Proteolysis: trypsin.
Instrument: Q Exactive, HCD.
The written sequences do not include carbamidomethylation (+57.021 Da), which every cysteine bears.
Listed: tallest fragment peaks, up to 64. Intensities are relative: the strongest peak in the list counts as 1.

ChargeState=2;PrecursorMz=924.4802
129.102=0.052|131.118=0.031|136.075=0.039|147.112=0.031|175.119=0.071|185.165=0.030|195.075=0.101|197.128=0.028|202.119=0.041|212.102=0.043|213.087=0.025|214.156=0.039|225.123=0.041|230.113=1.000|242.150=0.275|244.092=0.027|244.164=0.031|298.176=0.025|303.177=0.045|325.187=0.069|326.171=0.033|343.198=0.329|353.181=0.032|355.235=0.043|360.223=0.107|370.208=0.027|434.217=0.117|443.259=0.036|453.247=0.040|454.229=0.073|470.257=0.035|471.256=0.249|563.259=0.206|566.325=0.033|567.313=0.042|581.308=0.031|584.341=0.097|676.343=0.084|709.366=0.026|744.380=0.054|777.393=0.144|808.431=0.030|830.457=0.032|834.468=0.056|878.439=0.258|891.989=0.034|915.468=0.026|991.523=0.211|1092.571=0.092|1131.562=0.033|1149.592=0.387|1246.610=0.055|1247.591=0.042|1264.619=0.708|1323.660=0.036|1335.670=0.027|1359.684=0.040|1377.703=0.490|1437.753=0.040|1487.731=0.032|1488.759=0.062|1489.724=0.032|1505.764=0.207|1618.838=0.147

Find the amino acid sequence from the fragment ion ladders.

The precursor's neutral mass is 1846.946 Da, given m/z 924.4802 and charge 2+.

y ions: C-terminus first, starting mass water plus a proton (19.018):
y1 175.119: +156.101 = R
y2 303.177: +128.058 = Q
y3 434.217: +131.040 = M
y4 563.259: +129.042 = E
y5 676.343: +113.084 = L/I
y6 777.393: +101.050 = T
y7 878.439: +101.046 = T
y8 991.523: +113.084 = L/I
y9 1092.571: +101.048 = T
y10 1149.592: +57.021 = G
y11 1264.619: +115.027 = D
y12 1377.703: +113.084 = L/I
y13 1505.764: +128.061 = Q
y14 1618.838: +113.074 = L/I
Last y -> MH+ (whole peptide): 229.12 = a gap, perhaps Q + T

In the b series, reading runs from the N-terminus and begins at a proton (1.007):
b2 230.113: +229.106 = a gap, perhaps Q + T
b3 343.198: +113.085 = L/I
b4 471.256: +128.058 = Q
b5 584.341: +113.085 = L/I

Combined: <gap 229.106>LQLDGTLTTLEMQR. These steps give only the mass of each gap. L = Leu or Ile.

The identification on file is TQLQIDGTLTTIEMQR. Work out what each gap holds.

- TQ: calculated 229.106, observed 229.106
The whole peptide comes to 1846.946 Da, against 1846.946 measured.

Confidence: secure, 99%
Fragment assignments: 175.12: y1 +R | 303.18: y2 +Q | 434.22: y3 +M | 563.26: y4 +E | 676.34: y5 +I | 777.39: y6 +T | 878.44: y7 +T | 991.52: y8 +L | 1092.57: y9 +T | 1149.59: y10 +G | 1264.62: y11 +D | 1377.70: y12 +I | 1505.76: y13 +Q | 1618.84: y14 +L | 230.11: b2 +TQ | 343.20: b3 +L | 471.26: b4 +Q | 584.34: b5 +I | 1246.61: y11-H2O | 1247.59: y11-NH3 | 1359.68: y12-H2O | 744.38: y13-H2O 2+ | 212.10: b2-H2O | 213.09: b2-NH3 | 325.19: b3-H2O | 326.17: b3-NH3 | 453.25: b4-H2O | 454.23: b4-NH3 | 566.33: b5-H2O | 567.31: b5-NH3 | 202.12: a2 | 443.26: a4 | 915.47: precursor-H2O 2+ | 214.16: internal QL-CO | 242.15: internal QL | 355.24: internal LQI | 370.21: internal QLQ | 470.26: internal LQID